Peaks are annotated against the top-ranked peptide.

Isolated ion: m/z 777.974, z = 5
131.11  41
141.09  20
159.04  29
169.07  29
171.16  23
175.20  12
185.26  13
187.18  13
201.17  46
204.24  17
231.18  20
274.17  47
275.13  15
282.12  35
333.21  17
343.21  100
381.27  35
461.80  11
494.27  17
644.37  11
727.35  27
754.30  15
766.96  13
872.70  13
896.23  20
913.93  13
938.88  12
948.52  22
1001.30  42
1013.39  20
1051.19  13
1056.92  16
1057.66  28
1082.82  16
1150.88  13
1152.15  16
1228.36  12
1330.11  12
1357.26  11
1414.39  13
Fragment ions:
343.21 → y3
274.17 → b3
1001.30 → y26^3
131.11 → a2
1013.39 → y18^2
141.09 → b2-H2O
896.23 → y24^3
1056.92 → y28^3
872.70 → y23^3
1150.88 → y20^2
938.88 → y25^3
175.20 → y1
644.37 → y6
Interpretation: SADITETPAWQALSDHHAEIGDRHLTELFADDPAR [0.90]
Chemical formula: C168H253N49O58 | Monoisotopic mass: 3884.8354 Da | Backbone bonds with an ion: 11 of 34 | Source protein: Glucose-6-phosphate isomerase (pgi, A0R3N9) | Location: 2-36 | Order taken from the database: S1-D3, I4-T7, P8-A9, L13-D15, A18-F29, A30-D32, P33-A34

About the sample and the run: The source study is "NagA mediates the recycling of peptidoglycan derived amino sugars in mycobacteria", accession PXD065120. The sample material stems from Mycolicibacterium smegmatis. Sample conditions: material: whole cells; medium: Middlebrook 7H9; time: mid-exponential phase (OD600 0.8); genotype: wild type. Proteins were cut into peptides with trypsin. Measurements were performed with Orbitrap Fusion as the instrument. Fragment m/z values are accurate only to about 0.5.